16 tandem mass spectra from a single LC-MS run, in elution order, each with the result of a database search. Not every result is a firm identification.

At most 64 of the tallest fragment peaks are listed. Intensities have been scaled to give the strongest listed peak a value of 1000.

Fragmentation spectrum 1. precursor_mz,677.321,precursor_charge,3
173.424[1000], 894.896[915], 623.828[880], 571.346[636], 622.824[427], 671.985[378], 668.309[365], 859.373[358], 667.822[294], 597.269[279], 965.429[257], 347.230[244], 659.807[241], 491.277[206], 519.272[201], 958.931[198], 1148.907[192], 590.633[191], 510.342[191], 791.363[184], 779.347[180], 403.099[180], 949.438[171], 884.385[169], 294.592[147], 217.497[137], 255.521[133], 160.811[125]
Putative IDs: not identified

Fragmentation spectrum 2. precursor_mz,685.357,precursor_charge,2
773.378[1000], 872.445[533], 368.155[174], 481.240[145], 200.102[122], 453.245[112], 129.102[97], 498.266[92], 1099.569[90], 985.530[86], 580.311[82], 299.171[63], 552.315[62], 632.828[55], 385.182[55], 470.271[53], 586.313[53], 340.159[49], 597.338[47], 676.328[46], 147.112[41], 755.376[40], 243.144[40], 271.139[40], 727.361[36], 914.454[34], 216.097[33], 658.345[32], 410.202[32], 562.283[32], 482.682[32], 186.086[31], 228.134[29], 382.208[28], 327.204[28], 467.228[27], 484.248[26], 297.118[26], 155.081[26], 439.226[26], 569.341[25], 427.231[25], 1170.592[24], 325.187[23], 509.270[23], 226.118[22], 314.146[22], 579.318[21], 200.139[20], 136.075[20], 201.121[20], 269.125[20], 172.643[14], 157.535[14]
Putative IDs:
- AGAANIVPNS(+27.99)TGAAK [favoured, 65%]
- AGAANIVPNST(+27.99)GAAK [outside chance, 20%]
Peaks accounted for, taking the likeliest candidate: 773.378 (y8); 872.445 (y9); 368.155 (b5-NH3); 481.240 (b6-NH3); 200.102 (b3); 129.102 (y1-H2O); 498.266 (b6); 1099.569 (y11); 985.530 (y10); 580.311 (b7-NH3); 299.171 (internal-ANI); 385.182 (b5); 470.271 (a6); 597.338 (b7); 676.328 (y7); 147.112 (y1); 243.144 (a4); 271.139 (b4); 562.283 (y6); 186.086 (internal-AN); 228.134 (internal-NI); 327.204 (internal-NIV); 569.341 (a7); 314.146 (internal-GAAN); 579.318 (b7-H2O); 200.139 (y2-H2O); 201.121 (y2-NH3)

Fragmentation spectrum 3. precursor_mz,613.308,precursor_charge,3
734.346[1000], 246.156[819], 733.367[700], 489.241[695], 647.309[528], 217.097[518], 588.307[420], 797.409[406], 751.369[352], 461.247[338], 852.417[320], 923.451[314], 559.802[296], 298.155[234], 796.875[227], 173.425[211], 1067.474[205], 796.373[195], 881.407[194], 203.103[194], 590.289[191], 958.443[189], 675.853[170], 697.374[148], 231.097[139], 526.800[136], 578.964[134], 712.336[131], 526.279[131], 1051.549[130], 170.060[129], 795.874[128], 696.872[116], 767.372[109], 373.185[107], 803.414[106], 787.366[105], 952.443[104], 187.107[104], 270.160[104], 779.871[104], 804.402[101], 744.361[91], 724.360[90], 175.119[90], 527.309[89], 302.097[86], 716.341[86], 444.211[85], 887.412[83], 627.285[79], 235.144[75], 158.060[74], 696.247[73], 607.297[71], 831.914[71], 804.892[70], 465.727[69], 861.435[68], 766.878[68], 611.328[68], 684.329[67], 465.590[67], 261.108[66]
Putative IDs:
- WK(+58.01)DEGIKATYVGADAR [favoured, 70%]
Peaks accounted for: 734.346 (y7-NH3); 246.156 (y2); 733.367 (y14^2); 489.241 (y5); 588.307 (y6); 751.369 (y7); 852.417 (y8); 923.451 (y9); 796.875 (b14^2); 675.853 (y13^2); 526.279 (y10^2); 1051.549 (y10); 373.185 (b2); 787.366 (b6); 724.360 (y14-H2O^2); 175.119 (y1); 302.097 (internal-DEG); 607.297 (precursor-H2O^3); 611.328 (y12^2)

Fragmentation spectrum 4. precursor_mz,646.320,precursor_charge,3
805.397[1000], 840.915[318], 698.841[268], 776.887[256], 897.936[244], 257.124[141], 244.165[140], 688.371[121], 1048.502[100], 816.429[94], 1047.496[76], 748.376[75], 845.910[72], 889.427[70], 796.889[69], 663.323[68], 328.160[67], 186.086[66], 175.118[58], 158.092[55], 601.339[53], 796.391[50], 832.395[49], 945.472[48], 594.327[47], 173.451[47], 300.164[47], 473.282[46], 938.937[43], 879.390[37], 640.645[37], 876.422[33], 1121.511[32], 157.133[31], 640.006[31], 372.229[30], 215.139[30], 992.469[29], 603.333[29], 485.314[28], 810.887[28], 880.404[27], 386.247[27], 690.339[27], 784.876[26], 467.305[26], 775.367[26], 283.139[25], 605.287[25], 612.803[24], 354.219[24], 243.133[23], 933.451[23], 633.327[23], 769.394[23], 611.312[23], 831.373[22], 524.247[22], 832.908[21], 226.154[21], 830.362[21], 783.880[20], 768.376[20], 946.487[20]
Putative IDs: none found

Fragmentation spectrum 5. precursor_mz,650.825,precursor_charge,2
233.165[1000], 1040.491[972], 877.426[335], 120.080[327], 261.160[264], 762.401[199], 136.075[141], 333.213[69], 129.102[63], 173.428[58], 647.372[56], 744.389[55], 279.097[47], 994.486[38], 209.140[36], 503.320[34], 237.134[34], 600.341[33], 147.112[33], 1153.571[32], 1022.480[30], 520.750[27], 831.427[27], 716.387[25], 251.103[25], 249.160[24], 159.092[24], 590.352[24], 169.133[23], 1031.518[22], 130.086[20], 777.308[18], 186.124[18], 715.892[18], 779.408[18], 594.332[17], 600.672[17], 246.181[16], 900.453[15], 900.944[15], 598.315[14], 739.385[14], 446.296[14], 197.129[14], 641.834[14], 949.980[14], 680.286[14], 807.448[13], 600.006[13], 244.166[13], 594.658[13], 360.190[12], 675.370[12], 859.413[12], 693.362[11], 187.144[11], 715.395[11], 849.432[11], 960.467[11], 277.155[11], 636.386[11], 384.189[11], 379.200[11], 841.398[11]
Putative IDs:
- FIYDS(+27.99)GSGLSVK [probable, 85%]
Formula: C59H89N13O20
Calculated mass: 1299.6347 Da
Share of listed intensity explained: 84%
Source protein: Glucan-binding YG repeat protein (ABID13_002364, A0ABV2FXG7)
Protein's organism: Enterocloster citroniae
Order not fixed by the main ion series: none
Peaks accounted for: 233.165 (a2); 1040.491 (y10); 877.426 (y9); 120.080 (immonium F); 261.160 (b2); 762.401 (y8); 136.075 (immonium Y); 333.213 (y3); 129.102 (y1-H2O); 647.372 (y7); 744.389 (y8-H2O); 279.097 (internal-YD); 503.320 (y5); 147.112 (y1); 1153.571 (y11); 1022.480 (y10-H2O); 520.750 (y10^2); 251.103 (internal-YD-CO); 249.160 (internal-IY-CO); 590.352 (y6); 130.086 (y1-NH3); 246.181 (y2); 446.296 (y4); 859.413 (y9-H2O); 277.155 (internal-IY)

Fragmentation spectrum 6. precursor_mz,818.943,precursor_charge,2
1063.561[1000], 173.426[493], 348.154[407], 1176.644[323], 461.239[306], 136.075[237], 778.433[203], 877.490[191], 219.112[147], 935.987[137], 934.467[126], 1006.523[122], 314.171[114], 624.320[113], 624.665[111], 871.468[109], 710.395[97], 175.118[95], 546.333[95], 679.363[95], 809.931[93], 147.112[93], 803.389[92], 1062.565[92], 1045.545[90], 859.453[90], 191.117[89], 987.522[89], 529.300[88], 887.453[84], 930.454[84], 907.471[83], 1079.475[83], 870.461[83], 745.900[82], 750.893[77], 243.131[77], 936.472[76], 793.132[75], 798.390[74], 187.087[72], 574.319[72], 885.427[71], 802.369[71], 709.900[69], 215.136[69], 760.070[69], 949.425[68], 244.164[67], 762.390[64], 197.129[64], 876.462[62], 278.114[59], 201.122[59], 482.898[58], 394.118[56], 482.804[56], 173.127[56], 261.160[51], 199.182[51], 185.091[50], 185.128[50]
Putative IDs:
- FAELLGEVVTSS(+27.99)TKK [outside chance, 30%]
- FAELLGEVVTS(+27.99)STKK [outside chance, 30%]
- FAELLGEVVTSST(+27.99)KK [outside chance, 10%]
- FAELLGEVVT(+27.99)SSTKK [outside chance, 10%]
Peaks accounted for, taking the likeliest candidate: 1063.561 (y10); 348.154 (b3); 1176.644 (y11); 461.239 (b4); 778.433 (y7); 877.490 (y8); 219.112 (b2); 1006.523 (y9); 314.171 (internal-AEL); 679.363 (y6); 809.931 (precursor-H2O^2); 147.112 (y1); 1045.545 (y10-H2O); 859.453 (b8); 191.117 (a2); 745.900 (b14^2); 243.131 (internal-EL); 574.319 (b5); 709.900 (y13^2); 215.136 (internal-EL-CO); 201.122 (internal-VT); 173.127 (internal-VT-CO)

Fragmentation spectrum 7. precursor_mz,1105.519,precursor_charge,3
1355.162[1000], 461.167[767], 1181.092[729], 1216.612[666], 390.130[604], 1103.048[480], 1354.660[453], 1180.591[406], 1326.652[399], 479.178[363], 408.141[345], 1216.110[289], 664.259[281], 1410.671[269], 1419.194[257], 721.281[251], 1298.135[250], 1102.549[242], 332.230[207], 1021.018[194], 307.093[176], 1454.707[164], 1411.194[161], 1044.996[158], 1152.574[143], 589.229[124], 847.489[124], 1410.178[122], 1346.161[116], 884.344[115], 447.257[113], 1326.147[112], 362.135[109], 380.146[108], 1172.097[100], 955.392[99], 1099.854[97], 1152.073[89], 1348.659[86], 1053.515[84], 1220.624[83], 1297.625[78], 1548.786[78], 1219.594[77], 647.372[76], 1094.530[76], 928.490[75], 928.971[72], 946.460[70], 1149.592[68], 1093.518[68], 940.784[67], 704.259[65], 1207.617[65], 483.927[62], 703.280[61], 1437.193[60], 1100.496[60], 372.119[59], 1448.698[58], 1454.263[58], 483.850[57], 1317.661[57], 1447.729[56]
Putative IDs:
- (+27.99)-YDTAQGGYAGVYGQGLHTVEAGEDSITVDGKK [probable, 90%]
Formula: C143H216N38O53
Calculated mass: 3313.5375 Da
Share of listed intensity explained: 76%
Order not fixed by the main ion series: Y1-D2, G13-H17, E20-D24, S25-I26, T27-V28, G30-K32
Peaks accounted for: 1355.162 (y27^2 M+1); 461.167 (b4-H2O); 1181.092 (y23^2 M+1); 1216.612 (y24^2 M+1); 390.130 (b3-H2O); 1103.048 (y21^2 M+1); 1354.660 (y27^2); 1180.591 (y23^2); 479.178 (b4); 408.141 (b3); 1216.110 (y24^2); 664.259 (b6); 1410.671 (y28-NH3^2 M+1); 721.281 (b7); 1102.549 (y21^2); 332.230 (y3); 1021.018 (y20^2); 307.093 (b2); 1152.574 (y22^2 M+1); 589.229 (b5-H2O); 847.489 (y8); 1410.178 (y28-NH3^2); 1346.161 (y27-NH3^2); 884.344 (b8); 447.257 (y4); 1326.147 (y26^2); 380.146 (a3); 955.392 (b9); 1099.854 (precursor-NH3^3); 1152.073 (y22^2); 1348.659 (y13); 1548.786 (y15); 647.372 (y6); 704.259 (b7-NH3); 1447.729 (y14)

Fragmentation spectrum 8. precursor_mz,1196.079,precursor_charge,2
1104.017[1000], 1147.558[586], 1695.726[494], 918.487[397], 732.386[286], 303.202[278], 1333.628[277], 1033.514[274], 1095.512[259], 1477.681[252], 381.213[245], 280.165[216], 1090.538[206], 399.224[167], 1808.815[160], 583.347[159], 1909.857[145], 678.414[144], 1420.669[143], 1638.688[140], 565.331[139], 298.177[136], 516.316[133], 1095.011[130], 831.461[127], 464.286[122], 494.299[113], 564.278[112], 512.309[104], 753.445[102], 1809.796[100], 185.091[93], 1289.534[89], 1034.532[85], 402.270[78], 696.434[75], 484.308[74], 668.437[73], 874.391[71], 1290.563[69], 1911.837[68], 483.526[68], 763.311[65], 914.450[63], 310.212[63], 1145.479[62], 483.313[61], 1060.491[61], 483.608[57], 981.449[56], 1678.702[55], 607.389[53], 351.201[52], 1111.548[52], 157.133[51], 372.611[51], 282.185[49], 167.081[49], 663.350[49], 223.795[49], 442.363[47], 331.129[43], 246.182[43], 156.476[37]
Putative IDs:
- LAPSLTLGC[+58.0055]GSWGGN[+0.9840]SVSENVGVK [probable, 90%]
Peaks accounted for: 1104.017 (y22^2); 1147.558 (y12); 1695.726 (y17); 918.487 (y9); 732.386 (y7); 303.202 (y3); 1333.628 (y13); 1033.514 (y10); 1095.512 (y22-NH3^2); 1477.681 (y15); 280.165 (internal-PSL-H2O); 1090.538 (y11); 399.224 (internal-PSLT); 1808.815 (y18); 583.347 (b6); 1909.857 (y19); 678.414 (b7-H2O); 1420.669 (y14); 1638.688 (y16); 565.331 (b6-H2O); 298.177 (internal-PSL); 516.316 (y5); 1095.011 (y22-H2O^2); 831.461 (y8); 464.286 (b5-H2O); 512.309 (internal-PSLTL); 753.445 (b8); 185.091 (internal-PS); 402.270 (y4); 696.434 (b7); 668.437 (a7); 1678.702 (y17-NH3); 351.201 (b4-H2O); 157.133 (a2); 282.185 (b3); 167.081 (internal-PS-H2O); 246.182 (y2)

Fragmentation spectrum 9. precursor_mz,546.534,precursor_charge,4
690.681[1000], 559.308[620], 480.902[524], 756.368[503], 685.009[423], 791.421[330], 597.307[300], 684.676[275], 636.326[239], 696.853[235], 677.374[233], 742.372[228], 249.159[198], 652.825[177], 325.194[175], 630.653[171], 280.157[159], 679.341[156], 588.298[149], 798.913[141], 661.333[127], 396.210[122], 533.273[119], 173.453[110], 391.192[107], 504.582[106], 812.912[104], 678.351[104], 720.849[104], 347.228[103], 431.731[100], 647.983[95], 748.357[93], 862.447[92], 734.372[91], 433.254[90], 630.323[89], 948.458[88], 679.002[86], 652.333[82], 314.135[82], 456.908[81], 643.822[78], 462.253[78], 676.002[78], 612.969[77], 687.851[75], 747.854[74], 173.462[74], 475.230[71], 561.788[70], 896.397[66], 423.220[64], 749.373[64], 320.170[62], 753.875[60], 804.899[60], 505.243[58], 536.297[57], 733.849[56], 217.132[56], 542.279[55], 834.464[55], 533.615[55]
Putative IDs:
- LYRPFNAQALIDAIPDTVK plus a calcium ion in place of two protons (+37.947 Da), site not determined [probable, 90%]
Source protein: Pyruvate:ferredoxin (Flavodoxin) oxidoreductase (nifJ, A0ABV1D9L2)
Protein's organism: Enterocloster hominis
Peaks accounted for: 690.681 (y18^3); 559.308 (y5); 756.368 (b13^2); 791.421 (b6); 597.307 (y11^2); 636.326 (y17^3); 696.853 (y13^2); 677.374 (b5); 249.159 (a2); 652.825 (y12-NH3^2); 280.157 (y5^2); 588.298 (y11-H2O^2); 661.333 (y12^2); 396.210 (b6^2); 812.912 (b14^2); 720.849 (b12^2); 347.228 (y3); 431.731 (b7^2); 748.357 (b13-NH3^2 M+1); 862.447 (b7); 433.254 (b3); 652.333 (y12-H2O^2); 314.135 (internal-PDT); 462.253 (y4); 687.851 (y13-H2O^2); 747.854 (b13-NH3^2); 561.788 (y10^2); 896.397 (y8); 423.220 (b7-NH3^2); 320.170 (internal-YR); 753.875 (y14^2); 505.243 (y9^2); 217.132 (b3^2); 542.279 (precursor-NH3^4); 834.464 (a7)

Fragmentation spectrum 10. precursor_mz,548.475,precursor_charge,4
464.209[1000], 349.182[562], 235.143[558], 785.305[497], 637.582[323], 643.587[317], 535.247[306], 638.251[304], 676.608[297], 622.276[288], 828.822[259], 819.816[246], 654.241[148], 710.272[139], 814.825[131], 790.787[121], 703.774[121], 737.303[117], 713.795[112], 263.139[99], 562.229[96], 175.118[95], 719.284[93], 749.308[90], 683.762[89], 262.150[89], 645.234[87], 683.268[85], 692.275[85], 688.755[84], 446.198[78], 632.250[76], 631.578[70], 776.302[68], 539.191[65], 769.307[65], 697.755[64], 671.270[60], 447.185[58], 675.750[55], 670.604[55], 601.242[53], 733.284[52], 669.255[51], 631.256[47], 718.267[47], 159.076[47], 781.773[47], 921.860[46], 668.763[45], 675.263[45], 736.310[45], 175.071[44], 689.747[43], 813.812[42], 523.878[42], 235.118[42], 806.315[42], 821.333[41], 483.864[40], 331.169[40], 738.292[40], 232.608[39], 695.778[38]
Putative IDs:
- YVEDFFEALGSSADSADSSR with a calcium ion in place of two protons (+37.947 Da); the site is not settled [probable, 90%]
Peaks accounted for: 464.209 (y4); 349.182 (y3); 235.143 (a2); 535.247 (y5); 622.276 (y6); 263.139 (b2); 175.118 (y1); 262.150 (y2); 446.198 (y4-H2O); 539.191 (y11^2); 769.307 (y15^2); 447.185 (y4-NH3); 631.256 (y13^2); 331.169 (y3-H2O); 232.608 (y4^2); 695.778 (y14^2)

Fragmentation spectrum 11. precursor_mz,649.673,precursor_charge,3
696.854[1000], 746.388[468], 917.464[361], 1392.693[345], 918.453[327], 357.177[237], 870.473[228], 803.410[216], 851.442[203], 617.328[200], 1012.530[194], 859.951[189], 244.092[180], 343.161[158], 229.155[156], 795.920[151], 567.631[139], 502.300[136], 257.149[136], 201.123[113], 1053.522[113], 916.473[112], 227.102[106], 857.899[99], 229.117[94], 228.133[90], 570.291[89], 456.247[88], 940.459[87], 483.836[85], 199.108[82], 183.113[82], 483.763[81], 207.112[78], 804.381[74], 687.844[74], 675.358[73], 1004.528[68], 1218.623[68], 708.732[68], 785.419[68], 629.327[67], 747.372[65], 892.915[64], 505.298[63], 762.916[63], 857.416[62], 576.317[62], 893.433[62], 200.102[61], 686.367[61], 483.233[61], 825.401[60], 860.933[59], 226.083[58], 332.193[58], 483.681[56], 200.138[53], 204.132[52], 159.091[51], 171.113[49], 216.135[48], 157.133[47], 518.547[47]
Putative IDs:
- IDQVVPEIIDSVDGLNAK and a sodium ion in place of a proton (+21.982 Da), position not fixed by the fragments [probable, 90%]
Source protein: Aldehyde-alcohol dehydrogenase (adhE, A0A3E2V859)
Protein's organism: Enterocloster citroniae
Peaks accounted for: 696.854 (y13^2); 746.388 (y14^2); 917.464 (y17^2); 1392.693 (y13); 918.453 (y9); 357.177 (b3); 851.442 (y16-NH3^2); 617.328 (y6); 1012.530 (b9-NH3); 859.951 (y16^2); 244.092 (internal-DQ); 343.161 (internal-DQV); 795.920 (y15^2); 502.300 (y5); 201.123 (a2); 916.473 (b8); 229.117 (b2); 228.133 (internal-QV); 456.247 (b4); 687.844 (y13-H2O^2); 785.419 (y8-H2O); 332.193 (y3); 200.138 (y2-H2O); 171.113 (internal-GL)

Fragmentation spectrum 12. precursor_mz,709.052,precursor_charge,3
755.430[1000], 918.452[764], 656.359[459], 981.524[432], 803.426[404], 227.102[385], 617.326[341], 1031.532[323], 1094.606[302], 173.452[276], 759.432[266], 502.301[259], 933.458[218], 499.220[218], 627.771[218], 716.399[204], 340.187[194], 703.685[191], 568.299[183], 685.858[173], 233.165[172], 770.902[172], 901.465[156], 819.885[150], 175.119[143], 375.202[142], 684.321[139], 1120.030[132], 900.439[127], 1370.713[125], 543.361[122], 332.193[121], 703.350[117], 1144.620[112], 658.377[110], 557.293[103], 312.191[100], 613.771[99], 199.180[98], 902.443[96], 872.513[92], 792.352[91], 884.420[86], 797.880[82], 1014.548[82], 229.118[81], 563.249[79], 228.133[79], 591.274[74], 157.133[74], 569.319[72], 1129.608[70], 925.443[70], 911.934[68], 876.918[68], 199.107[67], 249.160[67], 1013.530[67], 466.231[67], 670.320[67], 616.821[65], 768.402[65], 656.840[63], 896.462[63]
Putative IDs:
- K(+58.01)IEQVVPEIIDSVDGLNAK [favoured, 70%]
Peaks accounted for: 755.430 (b6); 918.452 (y9); 656.359 (b5); 981.524 (b8); 803.426 (y8); 227.102 (internal-PE); 617.326 (y6); 1031.532 (y10); 1094.606 (b9); 502.301 (y5); 716.399 (y7); 340.187 (internal-PEI); 568.299 (internal-PEIID); 685.858 (y13^2); 900.439 (y9-H2O); 1370.713 (y13); 332.193 (y3); 1144.620 (y11); 557.293 (b4); 229.118 (internal-ID); 228.133 (internal-QV); 199.107 (internal-PE-CO); 1013.530 (y10-H2O)

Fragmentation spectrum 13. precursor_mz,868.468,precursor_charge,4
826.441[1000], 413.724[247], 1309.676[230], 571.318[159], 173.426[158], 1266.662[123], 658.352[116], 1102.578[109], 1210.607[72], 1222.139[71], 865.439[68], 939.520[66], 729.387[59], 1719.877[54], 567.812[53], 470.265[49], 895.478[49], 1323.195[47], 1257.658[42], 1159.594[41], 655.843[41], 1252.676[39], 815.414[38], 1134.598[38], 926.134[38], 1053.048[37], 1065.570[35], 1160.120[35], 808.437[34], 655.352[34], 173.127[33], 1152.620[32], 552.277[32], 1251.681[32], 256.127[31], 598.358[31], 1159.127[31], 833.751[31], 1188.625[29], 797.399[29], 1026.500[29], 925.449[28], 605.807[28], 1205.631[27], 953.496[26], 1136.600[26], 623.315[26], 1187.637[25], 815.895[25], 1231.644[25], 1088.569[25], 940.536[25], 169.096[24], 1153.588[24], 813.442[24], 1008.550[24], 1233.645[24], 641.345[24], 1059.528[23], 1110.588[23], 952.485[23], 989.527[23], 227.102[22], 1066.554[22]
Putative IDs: unidentified

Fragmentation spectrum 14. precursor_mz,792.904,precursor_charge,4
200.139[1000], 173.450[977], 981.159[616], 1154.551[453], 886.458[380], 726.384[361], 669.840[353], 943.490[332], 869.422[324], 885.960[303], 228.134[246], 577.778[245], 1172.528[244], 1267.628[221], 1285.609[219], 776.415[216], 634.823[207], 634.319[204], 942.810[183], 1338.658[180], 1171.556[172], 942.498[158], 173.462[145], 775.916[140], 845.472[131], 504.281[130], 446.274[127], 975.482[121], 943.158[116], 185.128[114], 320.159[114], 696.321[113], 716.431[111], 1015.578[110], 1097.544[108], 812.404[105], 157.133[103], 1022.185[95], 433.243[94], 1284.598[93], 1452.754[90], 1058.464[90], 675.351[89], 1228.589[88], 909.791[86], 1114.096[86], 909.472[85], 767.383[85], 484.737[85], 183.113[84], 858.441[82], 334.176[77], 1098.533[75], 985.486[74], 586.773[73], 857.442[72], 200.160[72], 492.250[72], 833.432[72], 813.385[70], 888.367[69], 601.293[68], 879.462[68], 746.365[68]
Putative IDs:
- NIDTIDRN(+0.98)GDGIIGYVLAIGDIGHNDSIAR [probable, 90%]
Formula: C135H218N40O48
Calculated mass: 3167.5847 Da
Share of listed intensity explained: 63%
Source protein: Substrate-binding domain-containing protein (WMQ36_30060, A0ABV1DFR0)
Protein's organism: Enterocloster hominis
Order not fixed by the main ion series: N1-I2, T4-G11, D21-I22, N25-D26, S27-R30
Peaks accounted for: 200.139 (a2); 981.159 (y28^3); 1154.551 (y11); 886.458 (y17^2 M+1); 726.384 (y14^2); 669.840 (y13^2); 869.422 (y8); 885.960 (y17^2); 228.134 (b2); 577.778 (y11^2); 1172.528 (b11); 1267.628 (y12); 1285.609 (b12); 776.415 (y15^2 M+1); 634.823 (y12^2 M+1); 634.319 (y12^2); 942.810 (y27^3); 1338.658 (y13); 942.498 (y18^2); 775.916 (y15^2); 446.274 (y4); 185.128 (internal-LA); 320.159 (internal-GYV); 1097.544 (y10); 812.404 (y7); 157.133 (internal-LA-CO); 433.243 (internal-IGYV); 675.351 (y6); 334.176 (internal-IGY); 586.773 (b11^2); 857.442 (y16^2)

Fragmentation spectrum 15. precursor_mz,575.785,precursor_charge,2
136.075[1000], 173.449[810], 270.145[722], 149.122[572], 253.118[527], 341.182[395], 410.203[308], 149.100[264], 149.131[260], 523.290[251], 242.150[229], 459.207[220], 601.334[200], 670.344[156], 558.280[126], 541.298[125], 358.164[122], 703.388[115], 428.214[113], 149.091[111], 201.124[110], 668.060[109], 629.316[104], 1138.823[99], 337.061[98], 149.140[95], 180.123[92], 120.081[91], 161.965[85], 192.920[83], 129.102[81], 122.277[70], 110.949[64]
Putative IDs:
- (+27.99)-AAVASIEEVYA [probable, 85%]
Formula: C51H79N11O19
Calculated mass: 1149.5554 Da
Share of listed intensity explained: 55%
Order not fixed by the main ion series: A1-V3, E8-V9, Y10-A11
Peaks accounted for: 136.075 (immonium Y); 270.145 (b3); 253.118 (y2); 341.182 (b4); 410.203 (b5-H2O); 523.290 (b6-H2O); 242.150 (a3); 459.207 (internal-SIEE); 670.344 (b7); 541.298 (b6); 358.164 (internal-EEV); 428.214 (b5); 201.124 (internal-SI)

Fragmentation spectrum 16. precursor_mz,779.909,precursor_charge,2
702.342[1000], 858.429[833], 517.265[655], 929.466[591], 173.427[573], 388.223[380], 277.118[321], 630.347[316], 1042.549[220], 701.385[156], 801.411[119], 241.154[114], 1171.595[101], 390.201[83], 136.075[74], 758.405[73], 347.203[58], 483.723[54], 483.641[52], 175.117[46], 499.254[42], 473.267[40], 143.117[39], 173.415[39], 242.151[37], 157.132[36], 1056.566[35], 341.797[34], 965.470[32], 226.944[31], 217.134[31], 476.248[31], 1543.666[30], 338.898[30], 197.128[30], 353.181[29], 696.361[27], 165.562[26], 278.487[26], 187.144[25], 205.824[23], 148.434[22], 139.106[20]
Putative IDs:
- (+27.99)-VLFEIAGVPEETAR [probable, 90%]
Formula: C70H111N17O23
Calculated mass: 1557.8039 Da
Share of listed intensity explained: 80%
Order not fixed by the main ion series: V1-L2, P9-E10, T12-A13
Peaks accounted for: 702.342 (y6); 858.429 (y8); 517.265 (b4); 929.466 (y9); 388.223 (b3); 277.118 (internal-FE); 630.347 (b5); 1042.549 (y10); 701.385 (b6); 801.411 (y7); 241.154 (b2); 1171.595 (y11); 390.201 (internal-LFE); 758.405 (b7); 347.203 (y3); 175.117 (y1); 499.254 (b4-H2O); 242.151 (internal-IAG); 476.248 (y4); 197.128 (internal-VP)

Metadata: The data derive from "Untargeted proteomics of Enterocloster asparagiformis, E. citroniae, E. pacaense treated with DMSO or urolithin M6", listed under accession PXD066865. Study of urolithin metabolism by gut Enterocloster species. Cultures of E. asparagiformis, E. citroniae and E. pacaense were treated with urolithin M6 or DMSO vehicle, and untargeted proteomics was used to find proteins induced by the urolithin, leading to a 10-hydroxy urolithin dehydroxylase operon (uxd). Recorded for this sample: material: cell lysate; treatment: vehicle (DMSO); time: 4 h. Proteins were cut into peptides with trypsin. Source instrument: Orbitrap Fusion.